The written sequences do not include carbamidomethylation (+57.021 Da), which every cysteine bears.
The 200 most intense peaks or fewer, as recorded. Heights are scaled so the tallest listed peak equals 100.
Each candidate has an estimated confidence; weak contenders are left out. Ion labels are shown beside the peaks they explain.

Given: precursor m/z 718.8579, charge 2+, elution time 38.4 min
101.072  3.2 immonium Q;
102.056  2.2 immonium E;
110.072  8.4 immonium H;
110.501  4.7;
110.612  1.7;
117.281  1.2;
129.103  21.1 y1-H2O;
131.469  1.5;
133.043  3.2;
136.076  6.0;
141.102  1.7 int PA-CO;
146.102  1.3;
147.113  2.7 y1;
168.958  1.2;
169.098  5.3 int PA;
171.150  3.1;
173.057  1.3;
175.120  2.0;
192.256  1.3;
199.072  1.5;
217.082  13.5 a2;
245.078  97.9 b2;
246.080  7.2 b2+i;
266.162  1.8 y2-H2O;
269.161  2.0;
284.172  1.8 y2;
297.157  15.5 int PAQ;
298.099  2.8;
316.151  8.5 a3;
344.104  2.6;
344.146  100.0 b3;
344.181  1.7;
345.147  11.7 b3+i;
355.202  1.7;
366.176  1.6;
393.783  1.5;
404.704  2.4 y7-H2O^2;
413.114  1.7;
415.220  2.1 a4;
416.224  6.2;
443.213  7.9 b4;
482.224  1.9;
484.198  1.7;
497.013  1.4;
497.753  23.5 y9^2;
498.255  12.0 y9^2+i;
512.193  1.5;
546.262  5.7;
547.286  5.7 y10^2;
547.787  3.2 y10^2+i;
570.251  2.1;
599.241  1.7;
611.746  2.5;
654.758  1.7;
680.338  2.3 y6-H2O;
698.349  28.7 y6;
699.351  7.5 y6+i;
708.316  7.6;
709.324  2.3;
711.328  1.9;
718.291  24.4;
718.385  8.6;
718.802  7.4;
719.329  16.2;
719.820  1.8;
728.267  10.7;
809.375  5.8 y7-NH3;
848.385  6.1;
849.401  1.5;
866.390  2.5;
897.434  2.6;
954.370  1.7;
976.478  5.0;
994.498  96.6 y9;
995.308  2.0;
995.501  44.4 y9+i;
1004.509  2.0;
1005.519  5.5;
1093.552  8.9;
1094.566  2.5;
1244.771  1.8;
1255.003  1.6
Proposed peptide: DEVVPAQPTSEHK
Confidence: 0.99
Other candidates: none found
Elemental formula: C61H97N17O23
Theoretical neutral mass: 1435.6943 Da
Matched intensity: 73%
Bond coverage: 6 of 12
Protein: 40S ribosomal protein S3 (NEMVEDRAFT_v1g158071, A7RFX1)
Neutral mass: 1435.701 Da

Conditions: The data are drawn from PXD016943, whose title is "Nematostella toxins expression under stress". Source species: Nematostella vectensis. Experimental condition: material: whole polyps (3 females pooled); strain: North Carolina population; treatment: control (20 °C, normal conditions). Enzyme: trypsin. Data were collected with HCD fragmentation on Q Exactive.